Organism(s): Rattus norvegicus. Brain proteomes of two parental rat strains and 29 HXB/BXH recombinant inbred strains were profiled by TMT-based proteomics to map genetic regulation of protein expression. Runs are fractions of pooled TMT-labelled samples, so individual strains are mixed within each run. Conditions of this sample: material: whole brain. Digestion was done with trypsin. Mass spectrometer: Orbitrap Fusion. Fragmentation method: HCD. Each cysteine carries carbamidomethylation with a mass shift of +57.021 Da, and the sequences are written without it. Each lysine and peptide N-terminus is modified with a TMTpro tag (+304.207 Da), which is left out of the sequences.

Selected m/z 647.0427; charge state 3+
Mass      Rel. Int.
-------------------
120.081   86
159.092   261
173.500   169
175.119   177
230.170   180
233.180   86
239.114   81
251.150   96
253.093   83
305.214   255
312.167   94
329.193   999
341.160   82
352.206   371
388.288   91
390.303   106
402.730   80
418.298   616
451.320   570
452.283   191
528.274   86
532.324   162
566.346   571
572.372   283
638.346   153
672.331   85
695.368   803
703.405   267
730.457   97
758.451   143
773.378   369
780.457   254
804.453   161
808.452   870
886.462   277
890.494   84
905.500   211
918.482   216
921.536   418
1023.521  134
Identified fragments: 451.32 = y1+, 566.35 = y2+, 703.41 = y3+, 352.21 = y3++, 804.45 = y4+, 402.73 = y4++, 905.50 = y5+, 452.28 = b1+, 638.35 = b3+, 695.37 = b4+, 808.45 = b5+, 921.54 = b6+, 780.46 = a5+, 239.11 = internal-TH, 253.09 = internal-HD, 120.08 = F immonium, 305.21 = cleaved tag
Sequences that fit:
1) FGEGIIITTHDK, probability 99%
Mods: only the fixed ones; Molecular formula: C76[13C]14H145N17[15N]4O25; Matched intensity: 53%; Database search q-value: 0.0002; Protein match: Activating signal cointegrator 1 complex subunit 3 (Ascc3, F1LPQ2); Protein's organism: Rattus norvegicus; Order taken from the database: G2-E3